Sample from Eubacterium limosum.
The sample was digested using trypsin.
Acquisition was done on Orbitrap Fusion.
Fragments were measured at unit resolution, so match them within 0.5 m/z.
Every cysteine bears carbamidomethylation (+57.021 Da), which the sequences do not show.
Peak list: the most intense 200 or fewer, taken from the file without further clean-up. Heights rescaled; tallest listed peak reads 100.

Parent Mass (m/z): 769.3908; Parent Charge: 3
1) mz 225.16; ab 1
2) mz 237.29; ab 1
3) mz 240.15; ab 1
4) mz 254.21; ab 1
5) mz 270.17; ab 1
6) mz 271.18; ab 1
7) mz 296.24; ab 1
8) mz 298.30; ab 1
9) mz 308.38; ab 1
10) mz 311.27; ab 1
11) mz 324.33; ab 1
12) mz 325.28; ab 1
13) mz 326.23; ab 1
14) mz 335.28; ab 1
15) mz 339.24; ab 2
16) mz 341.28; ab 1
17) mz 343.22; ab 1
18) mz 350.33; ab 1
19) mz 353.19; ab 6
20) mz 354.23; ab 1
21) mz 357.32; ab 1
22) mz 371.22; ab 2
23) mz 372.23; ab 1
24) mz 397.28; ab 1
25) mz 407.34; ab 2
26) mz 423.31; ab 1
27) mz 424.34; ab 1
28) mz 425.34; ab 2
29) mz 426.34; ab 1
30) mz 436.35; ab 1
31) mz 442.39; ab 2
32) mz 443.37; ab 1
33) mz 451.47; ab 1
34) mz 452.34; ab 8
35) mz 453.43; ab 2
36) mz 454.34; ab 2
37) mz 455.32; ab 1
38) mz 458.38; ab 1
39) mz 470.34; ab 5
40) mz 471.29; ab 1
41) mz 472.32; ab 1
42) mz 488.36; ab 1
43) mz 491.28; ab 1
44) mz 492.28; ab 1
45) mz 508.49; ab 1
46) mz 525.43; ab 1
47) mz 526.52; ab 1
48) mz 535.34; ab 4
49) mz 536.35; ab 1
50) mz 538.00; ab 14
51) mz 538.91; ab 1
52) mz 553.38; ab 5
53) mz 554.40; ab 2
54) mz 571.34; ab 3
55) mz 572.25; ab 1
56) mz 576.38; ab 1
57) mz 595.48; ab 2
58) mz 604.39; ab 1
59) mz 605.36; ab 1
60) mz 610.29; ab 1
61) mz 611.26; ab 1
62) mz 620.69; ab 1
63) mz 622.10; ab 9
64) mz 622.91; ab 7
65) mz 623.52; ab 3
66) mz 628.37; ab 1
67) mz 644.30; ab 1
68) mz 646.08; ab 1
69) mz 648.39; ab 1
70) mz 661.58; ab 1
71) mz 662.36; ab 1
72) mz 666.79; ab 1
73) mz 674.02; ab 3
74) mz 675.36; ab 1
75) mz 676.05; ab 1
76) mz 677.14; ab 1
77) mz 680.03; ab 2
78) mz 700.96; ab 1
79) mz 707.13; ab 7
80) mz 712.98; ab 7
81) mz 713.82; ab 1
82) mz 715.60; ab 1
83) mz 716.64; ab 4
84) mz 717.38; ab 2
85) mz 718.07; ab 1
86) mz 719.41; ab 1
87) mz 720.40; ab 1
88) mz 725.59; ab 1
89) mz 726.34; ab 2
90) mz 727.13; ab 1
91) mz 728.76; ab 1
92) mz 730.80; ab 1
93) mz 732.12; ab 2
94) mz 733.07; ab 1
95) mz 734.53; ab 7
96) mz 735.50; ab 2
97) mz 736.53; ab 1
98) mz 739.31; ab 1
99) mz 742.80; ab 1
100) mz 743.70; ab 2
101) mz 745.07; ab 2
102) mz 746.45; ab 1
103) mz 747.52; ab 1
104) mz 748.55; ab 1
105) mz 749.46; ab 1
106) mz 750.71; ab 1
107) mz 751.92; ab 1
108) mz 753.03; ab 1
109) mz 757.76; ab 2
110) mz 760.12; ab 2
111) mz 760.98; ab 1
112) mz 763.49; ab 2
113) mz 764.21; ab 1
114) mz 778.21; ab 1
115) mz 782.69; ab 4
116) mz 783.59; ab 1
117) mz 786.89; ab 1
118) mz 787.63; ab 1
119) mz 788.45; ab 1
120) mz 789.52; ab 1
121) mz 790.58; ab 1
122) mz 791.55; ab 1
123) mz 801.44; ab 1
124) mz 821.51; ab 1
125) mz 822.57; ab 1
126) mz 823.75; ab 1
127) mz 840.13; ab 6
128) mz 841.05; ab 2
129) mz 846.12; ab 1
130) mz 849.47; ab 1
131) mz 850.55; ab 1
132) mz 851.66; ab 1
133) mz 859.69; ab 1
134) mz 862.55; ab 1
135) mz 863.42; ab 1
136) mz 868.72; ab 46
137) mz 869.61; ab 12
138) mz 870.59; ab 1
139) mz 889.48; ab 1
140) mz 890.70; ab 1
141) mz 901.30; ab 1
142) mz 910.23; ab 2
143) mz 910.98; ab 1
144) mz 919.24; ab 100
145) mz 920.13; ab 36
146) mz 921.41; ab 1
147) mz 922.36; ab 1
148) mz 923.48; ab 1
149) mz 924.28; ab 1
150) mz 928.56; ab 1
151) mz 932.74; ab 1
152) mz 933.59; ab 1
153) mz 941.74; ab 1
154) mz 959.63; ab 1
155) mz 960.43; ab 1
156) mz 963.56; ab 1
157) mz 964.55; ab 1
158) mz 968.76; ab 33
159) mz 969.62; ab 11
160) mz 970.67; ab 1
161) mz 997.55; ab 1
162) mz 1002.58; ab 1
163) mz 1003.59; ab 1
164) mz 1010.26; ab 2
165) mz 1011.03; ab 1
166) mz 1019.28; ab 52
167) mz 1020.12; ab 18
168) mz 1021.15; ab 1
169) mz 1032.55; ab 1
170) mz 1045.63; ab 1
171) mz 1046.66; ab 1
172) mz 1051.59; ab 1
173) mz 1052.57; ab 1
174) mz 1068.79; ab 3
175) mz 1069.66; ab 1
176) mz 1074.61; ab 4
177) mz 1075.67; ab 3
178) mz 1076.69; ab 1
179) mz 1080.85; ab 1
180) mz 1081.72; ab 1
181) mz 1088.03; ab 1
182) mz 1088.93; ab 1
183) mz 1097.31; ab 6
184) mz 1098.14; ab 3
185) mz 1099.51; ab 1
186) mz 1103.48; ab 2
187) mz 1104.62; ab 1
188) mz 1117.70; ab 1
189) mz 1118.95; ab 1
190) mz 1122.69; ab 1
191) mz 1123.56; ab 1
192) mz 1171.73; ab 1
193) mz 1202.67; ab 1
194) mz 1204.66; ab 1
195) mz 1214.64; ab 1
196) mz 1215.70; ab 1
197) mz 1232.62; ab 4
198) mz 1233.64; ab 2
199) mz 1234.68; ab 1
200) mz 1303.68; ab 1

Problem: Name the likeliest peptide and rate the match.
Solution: LGVTVTGDTLCDPKDPIVYDK (confident, 99%)

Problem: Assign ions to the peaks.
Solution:
y16(2+) 919.24
y18(2+) 1019.28
y15(2+) 868.72
y17(2+) 968.76
y9(2+) 538.00
b5-18 452.34
y6 734.53
b4-18 353.19
y14(2+) 840.13
y20(2+) 1097.31
b6-18 553.38
b5 470.34
y9 1074.61
b12 1232.62
y13(2+) 782.69
y9 M+1 1075.67
y19(2+) 1068.79
b6 571.34
b4 371.22
precursor-18(3+) 763.49
y6-17 717.38
y6 M+1 735.50
b12 M+1 1233.64
b5-18 M+1 453.43
b6-18 M+1 554.40
b5 M+1 471.29
b4-18 M+1 354.23
b6 M+1 572.25
b4 M+1 372.23

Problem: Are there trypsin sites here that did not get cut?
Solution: The number of missed sites is 1: after K14.

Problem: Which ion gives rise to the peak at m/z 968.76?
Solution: mz=968.76; ion=y17(2+); description=the last 17 residues (VTGDTLCDPKDPIVYDK), charge 2+

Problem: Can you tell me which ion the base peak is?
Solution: What appears at m/z 919.24 is y16(2+), namely the last 16 residues (TGDTLCDPKDPIVYDK), charge 2+.

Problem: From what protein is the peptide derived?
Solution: Elongation factor G (fusA, A0AAC9QUZ2), residues 375 to 395 (not unique: other genes encoding it, 1).